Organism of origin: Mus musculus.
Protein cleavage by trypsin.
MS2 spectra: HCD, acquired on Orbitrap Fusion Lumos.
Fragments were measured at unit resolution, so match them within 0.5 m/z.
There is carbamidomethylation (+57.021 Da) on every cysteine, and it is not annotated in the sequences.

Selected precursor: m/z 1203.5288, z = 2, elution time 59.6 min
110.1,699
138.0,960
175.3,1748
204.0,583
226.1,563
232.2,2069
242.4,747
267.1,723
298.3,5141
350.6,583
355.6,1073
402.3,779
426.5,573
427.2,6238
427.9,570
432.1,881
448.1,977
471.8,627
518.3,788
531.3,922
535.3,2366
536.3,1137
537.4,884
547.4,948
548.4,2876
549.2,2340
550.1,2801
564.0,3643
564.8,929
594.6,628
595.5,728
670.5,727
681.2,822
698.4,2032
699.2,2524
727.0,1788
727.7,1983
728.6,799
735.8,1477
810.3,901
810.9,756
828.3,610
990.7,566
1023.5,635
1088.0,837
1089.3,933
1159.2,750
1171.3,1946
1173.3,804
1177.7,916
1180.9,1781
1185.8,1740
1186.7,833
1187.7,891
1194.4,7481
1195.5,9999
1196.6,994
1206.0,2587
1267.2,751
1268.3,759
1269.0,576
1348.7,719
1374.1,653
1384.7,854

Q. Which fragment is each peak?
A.
175.3  y1 +R
232.2  y2 +G
448.1  y4 +SE
535.3  y5 +S
698.4  y6 +Y
1348.7  y11
990.7  y16++
298.3  b2 +CH
427.2  b3 +E
564.0  b4 +H
828.3  b6 +YT
1023.5  b16++
1088.0  b17++ +E
518.3  y5-NH3
681.2  y6-NH3
810.3  b6-H2O
699.2  a5
1194.4  precursor-H2O++
1195.5  precursor-NH3++
110.1  imm(H)

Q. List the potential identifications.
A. CHEHYTTEFLYNLYSSEGR
P(correct): 0.99
Runners-up: none

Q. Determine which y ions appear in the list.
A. y1, y2, y4, y5, y6, y11 and y16.

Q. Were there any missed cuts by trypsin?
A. Missed cleavages: none.